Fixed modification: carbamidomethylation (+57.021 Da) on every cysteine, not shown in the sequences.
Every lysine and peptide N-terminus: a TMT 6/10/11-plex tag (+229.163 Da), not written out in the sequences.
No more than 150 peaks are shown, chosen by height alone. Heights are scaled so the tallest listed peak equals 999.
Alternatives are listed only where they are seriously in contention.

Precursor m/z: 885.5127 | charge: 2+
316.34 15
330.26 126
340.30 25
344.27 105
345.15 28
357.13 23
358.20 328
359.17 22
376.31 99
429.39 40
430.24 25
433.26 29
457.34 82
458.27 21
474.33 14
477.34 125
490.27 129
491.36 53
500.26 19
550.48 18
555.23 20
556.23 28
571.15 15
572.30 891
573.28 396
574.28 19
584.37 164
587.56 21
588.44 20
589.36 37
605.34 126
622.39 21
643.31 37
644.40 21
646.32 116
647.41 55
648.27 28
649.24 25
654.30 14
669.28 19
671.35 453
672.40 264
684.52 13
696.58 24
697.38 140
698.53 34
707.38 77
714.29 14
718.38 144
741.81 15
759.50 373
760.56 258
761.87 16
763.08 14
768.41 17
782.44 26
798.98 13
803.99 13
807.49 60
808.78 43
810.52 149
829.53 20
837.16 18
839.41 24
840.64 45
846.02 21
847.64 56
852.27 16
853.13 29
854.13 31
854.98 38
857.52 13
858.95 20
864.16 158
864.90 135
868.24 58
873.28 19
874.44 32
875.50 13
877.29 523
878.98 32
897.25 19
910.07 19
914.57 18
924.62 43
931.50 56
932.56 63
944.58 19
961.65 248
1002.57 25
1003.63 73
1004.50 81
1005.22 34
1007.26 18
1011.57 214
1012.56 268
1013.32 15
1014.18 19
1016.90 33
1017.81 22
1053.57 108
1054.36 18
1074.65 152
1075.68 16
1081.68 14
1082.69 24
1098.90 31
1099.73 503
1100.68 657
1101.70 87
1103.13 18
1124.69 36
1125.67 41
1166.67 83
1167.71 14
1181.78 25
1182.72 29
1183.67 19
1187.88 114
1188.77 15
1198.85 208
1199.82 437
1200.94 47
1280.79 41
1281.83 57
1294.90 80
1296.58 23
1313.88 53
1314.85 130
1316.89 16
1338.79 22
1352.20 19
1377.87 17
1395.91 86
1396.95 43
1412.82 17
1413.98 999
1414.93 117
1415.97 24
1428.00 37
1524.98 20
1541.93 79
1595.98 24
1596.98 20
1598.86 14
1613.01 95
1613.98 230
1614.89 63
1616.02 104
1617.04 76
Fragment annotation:
376.31  y1 +K
433.26  y2 +G
490.27  y3 +G
589.36  y4 +V
646.32  y5 +G
759.50  y6 +I
874.44  y7 +D
931.50  y8 +G
1002.57  y9 +A
1099.73  y10 +P
1198.85  y11 +V
1313.88  y12 +D
344.27  b1 +N
457.34  b2 +I
572.30  b3 +D
671.35  b4 +V
839.41  b6 +PA
1011.57  b8 +GD
1124.69  b9 +I
1280.79  b11 +GV
358.20  y1-H2O
1082.69  y10-NH3
555.23  b3-NH3
429.39  a2
359.17  y1-H2O iso1
458.27  b2 iso1
491.36  y3 iso1
573.28  b3 iso1
647.41  y5 iso1
875.50  y7 iso1
Match: NIDVPAGDIGVGGK
Reliability: secure, 99%
Matched intensity: 34%
Cleavages seen: 13 of 13
Source protein: Glutamate dehydrogenase (PAPYR_6291, A0ABQ8UHX7)
Taxon: Paratrimastix pyriformis
Measured neutral mass: 1769.011 Da
Termini: one end was not made by the enzyme

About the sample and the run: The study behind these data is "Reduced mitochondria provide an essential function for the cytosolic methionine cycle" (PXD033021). Source species: Paratrimastix pyriformis. Conditions of this sample: material: cells; tmt channels: differential centrifugation subcellular fractions (LOPIT). The digestion used trypsin. Tandem mass spectra were obtained on Orbitrap Fusion by means of CID fragmentation. Fragment tolerance: 0.5 m/z.